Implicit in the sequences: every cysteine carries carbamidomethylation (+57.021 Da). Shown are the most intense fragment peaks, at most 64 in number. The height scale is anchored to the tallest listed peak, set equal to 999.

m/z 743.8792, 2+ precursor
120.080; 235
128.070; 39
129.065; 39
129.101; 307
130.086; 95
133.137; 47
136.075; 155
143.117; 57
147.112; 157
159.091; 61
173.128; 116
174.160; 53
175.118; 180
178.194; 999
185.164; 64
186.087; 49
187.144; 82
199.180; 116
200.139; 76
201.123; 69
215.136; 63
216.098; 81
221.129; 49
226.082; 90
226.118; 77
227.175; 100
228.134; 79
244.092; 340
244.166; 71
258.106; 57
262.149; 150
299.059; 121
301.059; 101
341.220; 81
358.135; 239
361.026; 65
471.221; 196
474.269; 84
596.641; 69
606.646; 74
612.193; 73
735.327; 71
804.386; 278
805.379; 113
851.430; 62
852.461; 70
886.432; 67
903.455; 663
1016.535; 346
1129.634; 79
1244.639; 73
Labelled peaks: y1 at 175.12, y4 at 474.27, y7 at 804.39, y8 at 903.46, y9 at 1016.54, y10 at 1129.63, b2 at 244.09, b3 at 358.14, b4 at 471.22, y8-17 at 886.43, b2-18 at 226.08, a2 at 216.10, int(NLI) at 341.22
Ranking: {"NENLIVNTDELGR": 0.99}
PTMs: none
Elemental formula: C61H103N19O24
Precursor error: +1.0 ppm
Share of listed intensity explained: 38%
Bond coverage: 7 of 12
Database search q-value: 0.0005
From protein: T-complex protein 1 subunit alpha (TCP1, P17987)
Location: 133-145
Taxon: Homo sapiens
Neutral mass: 1485.744 Da
Peptide ends: one end was not made by the enzyme

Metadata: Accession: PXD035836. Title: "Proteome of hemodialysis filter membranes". Material from Homo sapiens was analysed. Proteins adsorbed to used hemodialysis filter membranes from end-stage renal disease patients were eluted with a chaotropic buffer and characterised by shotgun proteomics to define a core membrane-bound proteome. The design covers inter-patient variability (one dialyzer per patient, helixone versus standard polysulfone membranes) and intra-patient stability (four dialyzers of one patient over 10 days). Sample conditions: material: hemodialysis membrane eluate; clinical group: end stage renal disease; treatment: hemodialysis; extract: chaotropic buffer elution; method: Orbitrap Fusion Lumos. The peptides result from digestion with trypsin. Dissociation method: HCD.